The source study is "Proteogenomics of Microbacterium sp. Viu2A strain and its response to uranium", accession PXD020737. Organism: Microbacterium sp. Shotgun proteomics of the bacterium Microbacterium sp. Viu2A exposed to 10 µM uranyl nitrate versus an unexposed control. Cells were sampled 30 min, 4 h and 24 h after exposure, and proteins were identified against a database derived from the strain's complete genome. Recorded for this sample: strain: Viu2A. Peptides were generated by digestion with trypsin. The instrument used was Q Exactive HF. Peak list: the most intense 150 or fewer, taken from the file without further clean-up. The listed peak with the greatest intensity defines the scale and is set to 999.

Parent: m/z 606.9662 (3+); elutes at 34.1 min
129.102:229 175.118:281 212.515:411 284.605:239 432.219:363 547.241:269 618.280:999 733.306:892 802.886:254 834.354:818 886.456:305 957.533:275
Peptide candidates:
#1 ITGEREVTVTDADGAER, 99%
Modifications: none
Error: +0.7 ppm
Explained intensity: 78%
Cleavages seen: 8 of 16
Neutral mass: 1817.877 Da
Order taken from the database: I1-T2, G3-T8, G14-E16
Peak assignments:
175.118	y1
432.219	y4
547.241	y5
618.280	y6
733.306	y7
834.354	y8
802.886	y15²⁺
886.456	b8